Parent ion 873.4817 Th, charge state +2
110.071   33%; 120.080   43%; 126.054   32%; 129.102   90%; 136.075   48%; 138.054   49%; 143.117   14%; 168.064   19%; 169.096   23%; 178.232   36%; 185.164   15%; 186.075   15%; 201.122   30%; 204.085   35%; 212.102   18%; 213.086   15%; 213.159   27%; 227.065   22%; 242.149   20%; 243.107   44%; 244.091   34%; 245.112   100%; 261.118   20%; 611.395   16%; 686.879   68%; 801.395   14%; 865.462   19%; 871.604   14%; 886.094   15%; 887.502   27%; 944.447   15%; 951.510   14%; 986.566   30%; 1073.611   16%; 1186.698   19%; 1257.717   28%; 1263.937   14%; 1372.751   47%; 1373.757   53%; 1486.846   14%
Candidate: GLKGRVFEVSLADLQN (confident)
Mods: none; Molecular formula: C77H128N22O24; Cleavages seen: 8 of 15; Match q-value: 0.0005; From protein: Small ribosomal subunit protein eS1 (RPS3A, P61247); Location: 61-76; Species: Homo sapiens
Peak identities: b13 2+ (686.88), b13 iso1 (1373.76), b13 (1372.75), y2-H2O (243.11), immonium F (120.08), y2-NH3 (244.09), b9 (986.57), b12 (1257.72), b8 (887.50), y2 (261.12), b11 (1186.70), b6 (611.40), b10 (1073.61), a2 (143.12)

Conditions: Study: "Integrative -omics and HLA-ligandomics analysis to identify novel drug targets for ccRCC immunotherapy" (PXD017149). organism=Homo sapiens. Recorded for this sample: material: tumor tissue; clinical group: clear cell renal cell carcinoma; extract: HLA class II peptides (Tü39 and L243 immunoprecipitation). Peptides analyzed as is, no protease digest. Fragment spectra were generated by HCD and measured on LTQ Orbitrap.